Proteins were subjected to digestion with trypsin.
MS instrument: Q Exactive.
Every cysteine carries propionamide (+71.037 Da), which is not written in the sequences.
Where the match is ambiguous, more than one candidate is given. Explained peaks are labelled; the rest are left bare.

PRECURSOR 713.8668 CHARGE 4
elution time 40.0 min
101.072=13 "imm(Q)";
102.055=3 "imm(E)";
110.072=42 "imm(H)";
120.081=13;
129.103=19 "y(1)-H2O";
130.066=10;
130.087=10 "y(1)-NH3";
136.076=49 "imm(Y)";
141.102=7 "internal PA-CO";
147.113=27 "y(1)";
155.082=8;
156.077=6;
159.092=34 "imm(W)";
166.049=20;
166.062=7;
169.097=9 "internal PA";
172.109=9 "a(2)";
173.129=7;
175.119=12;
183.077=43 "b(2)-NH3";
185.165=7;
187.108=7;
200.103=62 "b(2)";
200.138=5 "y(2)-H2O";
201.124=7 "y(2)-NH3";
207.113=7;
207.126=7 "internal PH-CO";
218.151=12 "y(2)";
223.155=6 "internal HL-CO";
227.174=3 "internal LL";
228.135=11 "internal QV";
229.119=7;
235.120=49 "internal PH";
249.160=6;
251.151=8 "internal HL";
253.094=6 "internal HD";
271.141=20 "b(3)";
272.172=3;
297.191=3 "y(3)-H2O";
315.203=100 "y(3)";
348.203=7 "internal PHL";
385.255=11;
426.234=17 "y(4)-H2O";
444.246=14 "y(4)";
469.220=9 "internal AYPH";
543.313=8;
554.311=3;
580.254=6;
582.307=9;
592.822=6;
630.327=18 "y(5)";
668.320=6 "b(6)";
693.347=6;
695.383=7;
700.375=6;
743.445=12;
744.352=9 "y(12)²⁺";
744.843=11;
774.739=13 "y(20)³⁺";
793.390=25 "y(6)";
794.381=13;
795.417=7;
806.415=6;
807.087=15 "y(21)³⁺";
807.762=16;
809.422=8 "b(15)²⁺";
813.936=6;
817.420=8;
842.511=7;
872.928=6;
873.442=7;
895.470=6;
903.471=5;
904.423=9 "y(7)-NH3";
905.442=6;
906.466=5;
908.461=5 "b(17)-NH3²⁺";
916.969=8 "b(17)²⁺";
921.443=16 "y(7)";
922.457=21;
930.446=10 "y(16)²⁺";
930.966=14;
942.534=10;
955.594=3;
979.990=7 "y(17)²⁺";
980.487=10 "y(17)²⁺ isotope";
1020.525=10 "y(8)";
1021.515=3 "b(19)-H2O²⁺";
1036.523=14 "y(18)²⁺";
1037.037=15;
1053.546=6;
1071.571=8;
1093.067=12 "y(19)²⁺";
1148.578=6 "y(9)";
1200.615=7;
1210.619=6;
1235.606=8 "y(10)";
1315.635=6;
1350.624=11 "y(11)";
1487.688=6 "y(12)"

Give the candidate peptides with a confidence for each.
AQAYPHLLVTTGLHDSQVQYWEPAK - near certain, 99%

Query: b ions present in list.
b2, b3, b6, b15 and b17.

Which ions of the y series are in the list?
y1, y2, y3, y4, y5, y6, y7, y8, y9, y10, y11, y12, y16, y17, y18, y19, y20 and y21.

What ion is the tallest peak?
That peak, m/z 315.203, is y(3): the last 3 residues (PAK), charge 1+.